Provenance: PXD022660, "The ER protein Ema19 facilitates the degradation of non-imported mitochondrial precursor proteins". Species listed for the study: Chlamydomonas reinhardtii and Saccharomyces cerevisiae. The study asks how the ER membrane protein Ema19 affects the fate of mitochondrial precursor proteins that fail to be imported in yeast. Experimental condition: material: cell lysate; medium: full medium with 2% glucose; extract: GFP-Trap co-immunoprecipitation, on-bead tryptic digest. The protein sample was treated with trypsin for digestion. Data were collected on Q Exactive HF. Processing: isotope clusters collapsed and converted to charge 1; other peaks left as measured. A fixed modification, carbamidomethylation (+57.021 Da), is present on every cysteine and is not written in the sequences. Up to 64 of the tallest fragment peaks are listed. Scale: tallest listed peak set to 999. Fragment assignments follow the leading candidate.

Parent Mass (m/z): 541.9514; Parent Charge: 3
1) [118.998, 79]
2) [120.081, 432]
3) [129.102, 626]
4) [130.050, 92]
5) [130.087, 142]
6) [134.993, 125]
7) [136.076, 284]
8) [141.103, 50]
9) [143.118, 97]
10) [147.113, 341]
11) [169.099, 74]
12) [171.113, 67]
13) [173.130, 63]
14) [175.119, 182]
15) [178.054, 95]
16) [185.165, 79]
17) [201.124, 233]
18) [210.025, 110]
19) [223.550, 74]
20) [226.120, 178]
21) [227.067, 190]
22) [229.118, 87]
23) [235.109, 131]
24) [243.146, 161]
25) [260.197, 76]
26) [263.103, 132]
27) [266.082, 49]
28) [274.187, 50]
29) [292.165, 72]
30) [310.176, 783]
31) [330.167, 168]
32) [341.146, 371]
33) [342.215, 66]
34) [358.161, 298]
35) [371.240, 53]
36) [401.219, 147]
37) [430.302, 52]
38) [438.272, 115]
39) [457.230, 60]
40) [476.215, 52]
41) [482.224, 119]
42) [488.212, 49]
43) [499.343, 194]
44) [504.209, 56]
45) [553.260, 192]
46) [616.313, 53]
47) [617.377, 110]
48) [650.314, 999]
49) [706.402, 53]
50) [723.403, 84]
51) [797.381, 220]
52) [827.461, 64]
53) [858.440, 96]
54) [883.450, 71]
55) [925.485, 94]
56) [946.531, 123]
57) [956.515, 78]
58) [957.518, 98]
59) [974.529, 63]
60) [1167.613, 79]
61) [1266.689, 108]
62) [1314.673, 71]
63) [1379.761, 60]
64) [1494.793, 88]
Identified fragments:
- 147.113: y1
- 310.176: y2
- 482.224: y4
- 553.260: y5
- 650.314: y6
- 797.381: y7
- 925.485: y8
- 1167.613: y10
- 1266.689: y11
- 1379.761: y12
- 1494.793: y13
- 130.050: b1
- 358.161: b3
- 457.230: b4
- 827.461: b7
- 974.529: b8
- 1314.673: b12
- 129.102: y1-H2O
- 130.087: y1-NH3
- 292.165: y2-H2O
- 227.067: b2-H2O
- 956.515: b8-H2O
- 330.167: a3
- 946.531: a8
- 141.103: int. PA-CO
- 169.099: int. PA
- 201.124: int. DL-CO
- 226.120: int. PAG
- 229.118: int. DL
- 243.146: int. NK
- 341.146: int. PAGD
- 342.215: int. VNK
- 371.240: int. NKK
- 504.209: int. PAGDY
- 120.081: imm(F)
- 136.076: imm(Y)
Rank 1: (+42.01)-SDLVNKKFPAGDYK (0.99)
Chemical formula: C74H114N18O23
Calculated monoisotopic mass: 1622.8304 Da
Precursor mass error: +1.2 ppm
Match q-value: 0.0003
Protein: Peroxiredoxin AHP1 (AHP1, P38013)
Protein positions: 2-15
Species: Saccharomyces cerevisiae
Neutral mass: 1622.832 Da
Residues the ladder does not order: N5-K6, G11-D12